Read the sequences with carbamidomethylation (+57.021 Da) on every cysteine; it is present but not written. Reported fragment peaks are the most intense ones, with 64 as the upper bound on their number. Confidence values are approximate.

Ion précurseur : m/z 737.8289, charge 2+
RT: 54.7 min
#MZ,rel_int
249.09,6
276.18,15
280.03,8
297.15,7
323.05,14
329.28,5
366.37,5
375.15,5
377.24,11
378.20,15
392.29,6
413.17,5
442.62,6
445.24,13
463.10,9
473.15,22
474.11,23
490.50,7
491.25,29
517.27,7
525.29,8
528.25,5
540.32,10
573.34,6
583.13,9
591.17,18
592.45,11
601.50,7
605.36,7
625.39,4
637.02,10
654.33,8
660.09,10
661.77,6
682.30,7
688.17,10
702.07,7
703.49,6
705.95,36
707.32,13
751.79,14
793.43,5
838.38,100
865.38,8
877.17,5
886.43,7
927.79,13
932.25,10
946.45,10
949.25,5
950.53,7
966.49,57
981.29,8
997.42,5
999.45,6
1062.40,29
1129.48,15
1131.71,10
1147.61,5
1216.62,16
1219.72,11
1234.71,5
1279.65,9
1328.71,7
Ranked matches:
1) EESYQSCTLTEK - 0.99
Mods: only the fixed ones; Theoretical neutral mass: 1473.6293 Da; Explained intensity: 34%; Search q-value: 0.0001; Neutral mass: 1473.643 Da; Order not shown by the fragments: S6-L9, E11-K12
Annotated peaks: y7 838.38 | y8 966.49 | b4-H2O 491.25 | y10 1216.62 | y9 1129.48 | y2 276.18 | b6-NH3 707.32 | y3 377.24 | y5-H2O 573.34

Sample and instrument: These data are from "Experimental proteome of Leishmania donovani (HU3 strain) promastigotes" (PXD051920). The sample analysed here came from Leishmania donovani. Deep proteome profiling of Leishmania donovani HU3 promastigotes used for proteogenomic re-annotation of the genome, including new protein-coding genes, N-terminal extensions and post-translational modifications. A single cultured sample was digested by different procedures (S-Trap or in-gel, trypsin or chymotrypsin) and analysed by LC-MS/MS; there are no experimental groups. Sample details: strain: HU3; material: promastigote cells; time: mid-logarithmic growth phase; medium: RPMI with 10% fetal bovine serum and hemin. The digest was prepared with trypsin. Measurements were performed with LTQ Orbitrap Velos as the instrument. Low-resolution MS/MS; allow 0.5 m/z on fragment masses.